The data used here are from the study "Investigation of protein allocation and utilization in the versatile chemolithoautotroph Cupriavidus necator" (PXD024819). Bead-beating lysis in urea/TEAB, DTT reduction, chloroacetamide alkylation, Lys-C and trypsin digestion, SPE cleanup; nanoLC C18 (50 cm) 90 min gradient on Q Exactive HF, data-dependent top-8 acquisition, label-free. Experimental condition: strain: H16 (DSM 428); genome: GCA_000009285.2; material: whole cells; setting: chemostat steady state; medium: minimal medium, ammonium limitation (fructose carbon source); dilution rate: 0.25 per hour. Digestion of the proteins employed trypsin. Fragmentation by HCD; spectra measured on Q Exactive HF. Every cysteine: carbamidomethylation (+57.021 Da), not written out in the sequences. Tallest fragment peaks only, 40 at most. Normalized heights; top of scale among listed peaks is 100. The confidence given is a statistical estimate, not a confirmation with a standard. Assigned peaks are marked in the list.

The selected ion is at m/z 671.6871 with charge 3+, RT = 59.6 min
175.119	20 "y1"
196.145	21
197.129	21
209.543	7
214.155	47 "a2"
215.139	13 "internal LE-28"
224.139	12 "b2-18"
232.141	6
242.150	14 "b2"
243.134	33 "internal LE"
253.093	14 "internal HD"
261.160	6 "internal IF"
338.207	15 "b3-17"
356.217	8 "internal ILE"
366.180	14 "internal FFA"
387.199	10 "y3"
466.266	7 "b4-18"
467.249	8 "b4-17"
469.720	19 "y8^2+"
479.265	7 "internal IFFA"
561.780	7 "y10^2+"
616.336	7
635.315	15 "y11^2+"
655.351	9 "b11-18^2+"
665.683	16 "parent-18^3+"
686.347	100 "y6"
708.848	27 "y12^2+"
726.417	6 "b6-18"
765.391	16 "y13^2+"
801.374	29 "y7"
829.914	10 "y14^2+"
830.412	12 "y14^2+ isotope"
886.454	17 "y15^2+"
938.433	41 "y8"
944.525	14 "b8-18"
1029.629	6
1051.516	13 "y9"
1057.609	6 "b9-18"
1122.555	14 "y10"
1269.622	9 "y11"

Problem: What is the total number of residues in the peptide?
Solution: 17 amino acid residues.

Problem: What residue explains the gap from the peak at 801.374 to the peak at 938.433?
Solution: It works out to 137.059, which fits histidine (H) (residue mass 137.059).

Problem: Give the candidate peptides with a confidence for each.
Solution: QILEIFFAIHDPTTPDR 0.99

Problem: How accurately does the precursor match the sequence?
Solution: A theoretical m/z of 671.6862 puts the error at +1.4 ppm.

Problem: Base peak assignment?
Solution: The peak at m/z 686.347 is the ion y6, which here means the last 6 residues (PTTPDR), charge 1+.

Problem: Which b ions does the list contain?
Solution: b2.

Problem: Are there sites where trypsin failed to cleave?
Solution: No, none.